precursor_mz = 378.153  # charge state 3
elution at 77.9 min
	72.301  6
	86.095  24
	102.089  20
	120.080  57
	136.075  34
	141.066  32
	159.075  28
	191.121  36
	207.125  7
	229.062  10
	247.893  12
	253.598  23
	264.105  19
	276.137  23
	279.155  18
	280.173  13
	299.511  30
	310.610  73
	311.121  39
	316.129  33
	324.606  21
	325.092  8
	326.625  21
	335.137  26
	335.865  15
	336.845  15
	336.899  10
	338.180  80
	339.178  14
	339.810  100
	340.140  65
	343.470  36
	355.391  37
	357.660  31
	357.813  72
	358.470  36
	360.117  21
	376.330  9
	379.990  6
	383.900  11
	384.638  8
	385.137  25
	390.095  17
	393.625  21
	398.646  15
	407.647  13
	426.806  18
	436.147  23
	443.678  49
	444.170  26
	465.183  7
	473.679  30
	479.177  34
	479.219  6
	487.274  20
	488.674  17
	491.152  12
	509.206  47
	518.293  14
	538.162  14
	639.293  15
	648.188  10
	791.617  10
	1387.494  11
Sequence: DAFFEFYR, carrying a calcium ion in place of two protons (+37.947 Da) at an undetermined site 90%
Source protein: Nucleotide pyrophosphatase (HFX_0702, I3R2G5) | Organism: Haloferax mediterranei
Annotation: 338.180: y(2)+ +YR, 326.625: y(4)++ +E(ca)F, 509.206: y(7)++ +AFF, 339.810: y(7)+++, 648.188: b(5)+, 465.183: y(6)-NH3++, 316.129: b(3)-H2O+, 159.075: a(2)+, 120.080: immonium F, 136.075: immonium Y

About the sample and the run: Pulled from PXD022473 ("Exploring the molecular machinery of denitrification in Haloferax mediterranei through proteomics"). The sample analysed here came from Haloferax mediterranei ATCC 33500. Sample details: strain: R-4 (ATCC 33500); material: membrane fraction (detergent micelles); genotype: wild type; treatment: anaerobic with 50 mM nitrate (denitrifying); time: 6 days anaerobic incubation; medium: 20% salt water with 0.5% yeast extract; extract: Triton X-100 solubilised membrane proteins; method: reversed-phase peptide LC, positive ESI QTOF, Auto MS/MS. Cleaved with trypsin. Precursor fragmentation: CID.